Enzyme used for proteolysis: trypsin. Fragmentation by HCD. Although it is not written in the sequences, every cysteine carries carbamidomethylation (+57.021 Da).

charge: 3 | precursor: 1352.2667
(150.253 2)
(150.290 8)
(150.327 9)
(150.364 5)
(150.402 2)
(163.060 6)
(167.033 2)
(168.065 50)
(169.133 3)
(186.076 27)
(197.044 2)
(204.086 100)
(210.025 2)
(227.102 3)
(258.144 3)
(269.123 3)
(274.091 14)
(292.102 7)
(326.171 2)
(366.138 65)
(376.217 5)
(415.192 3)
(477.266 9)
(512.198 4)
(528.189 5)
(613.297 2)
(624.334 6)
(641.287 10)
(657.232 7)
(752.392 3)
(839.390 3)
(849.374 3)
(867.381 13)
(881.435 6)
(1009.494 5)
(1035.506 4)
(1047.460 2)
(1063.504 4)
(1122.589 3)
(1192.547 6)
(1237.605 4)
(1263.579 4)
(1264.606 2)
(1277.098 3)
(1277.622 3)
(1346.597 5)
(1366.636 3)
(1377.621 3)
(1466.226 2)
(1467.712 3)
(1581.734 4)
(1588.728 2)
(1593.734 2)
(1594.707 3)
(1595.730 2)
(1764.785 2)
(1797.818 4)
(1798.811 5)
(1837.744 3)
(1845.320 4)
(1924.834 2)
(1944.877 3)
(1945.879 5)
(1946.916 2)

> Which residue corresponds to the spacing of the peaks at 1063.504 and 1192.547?
The separation is 129.043, consistent with glutamate (E) at residue mass 129.043.

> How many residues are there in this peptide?
Residues: 35.

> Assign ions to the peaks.
  376.217 y3
  477.266 y4
  624.334 y5
  752.392 y6
  881.435 y7
  1009.494 y8
  1122.589 y9
  1237.605 y10
  1366.636 y11
  1581.734 y13
  1797.818 y15
  1944.877 y16
  1594.707 y28^2
  415.192 b3
  641.287 b5
  867.381 b7
  1063.504 b9
  1192.547 b10
  1263.579 b11
  1377.621 b12
  258.144 y2-17
  269.123 b2-17
  849.374 b7-18
  613.297 a5
  839.390 a7
  1035.506 a9
  1346.597 p-17^3
  326.171 int EPV
  1798.811 y15 13C
  1945.879 y16 13C

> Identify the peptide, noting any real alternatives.
EREPEPEPVEANSEESDSVFSENTEDLQEQFTTQK
Chance of being right: 99%

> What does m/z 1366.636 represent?
m/z 1366.636 is assigned as y11, that is, the last 11 residues (EDLQEQFTTQK), charge 1+.

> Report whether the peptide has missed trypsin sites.
1, C-terminal to R2.

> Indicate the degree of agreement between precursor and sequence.
+1.5 ppm, based on a calculated m/z of 1352.2647.

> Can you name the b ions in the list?
b3, b5, b7, b9, b10, b11 and b12.